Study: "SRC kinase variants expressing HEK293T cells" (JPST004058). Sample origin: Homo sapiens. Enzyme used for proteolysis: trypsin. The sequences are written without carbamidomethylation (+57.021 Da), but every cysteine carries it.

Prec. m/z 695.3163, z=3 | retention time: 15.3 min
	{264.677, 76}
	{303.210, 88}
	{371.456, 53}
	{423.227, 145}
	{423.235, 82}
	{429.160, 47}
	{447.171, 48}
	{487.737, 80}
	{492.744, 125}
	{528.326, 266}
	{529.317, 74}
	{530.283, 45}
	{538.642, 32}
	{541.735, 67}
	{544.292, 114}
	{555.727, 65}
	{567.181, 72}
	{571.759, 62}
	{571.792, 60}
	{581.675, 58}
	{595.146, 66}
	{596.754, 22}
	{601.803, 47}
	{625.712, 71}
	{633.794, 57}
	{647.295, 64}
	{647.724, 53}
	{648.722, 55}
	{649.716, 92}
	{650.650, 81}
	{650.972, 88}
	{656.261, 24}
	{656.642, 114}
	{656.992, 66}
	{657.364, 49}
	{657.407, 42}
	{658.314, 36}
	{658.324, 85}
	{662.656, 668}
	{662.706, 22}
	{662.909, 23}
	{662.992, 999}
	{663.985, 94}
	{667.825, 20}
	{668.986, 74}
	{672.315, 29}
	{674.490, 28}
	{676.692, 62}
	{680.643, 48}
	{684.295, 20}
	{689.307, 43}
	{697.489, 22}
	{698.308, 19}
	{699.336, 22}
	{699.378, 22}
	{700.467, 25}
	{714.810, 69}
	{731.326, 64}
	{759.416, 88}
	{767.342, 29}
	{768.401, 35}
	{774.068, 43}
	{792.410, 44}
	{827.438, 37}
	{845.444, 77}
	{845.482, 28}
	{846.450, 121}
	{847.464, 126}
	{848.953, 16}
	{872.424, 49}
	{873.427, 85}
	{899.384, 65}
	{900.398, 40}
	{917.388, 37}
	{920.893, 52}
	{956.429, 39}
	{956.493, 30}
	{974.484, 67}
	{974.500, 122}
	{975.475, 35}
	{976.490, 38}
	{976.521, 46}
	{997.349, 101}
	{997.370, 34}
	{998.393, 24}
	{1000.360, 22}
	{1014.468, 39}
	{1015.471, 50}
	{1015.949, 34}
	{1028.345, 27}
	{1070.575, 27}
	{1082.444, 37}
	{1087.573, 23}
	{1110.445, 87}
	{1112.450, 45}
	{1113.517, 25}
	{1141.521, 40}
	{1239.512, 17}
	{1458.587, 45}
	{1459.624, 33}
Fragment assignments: 997.370: y7; 1110.445: y8; 555.727: y8++; 656.261: y10++; 974.484: b10; 1087.573: b11; 899.384: y7-H3PO4; 662.656: prec-H3PO4+++; 689.307: prec-H2O+++; 662.992: prec-H3PO4+++ isotope
Candidate: VTSLDLSGNSLY[Phospho]S[Phospho]GLLER
Confidence: 60%
Measured neutral mass: 2082.927 Da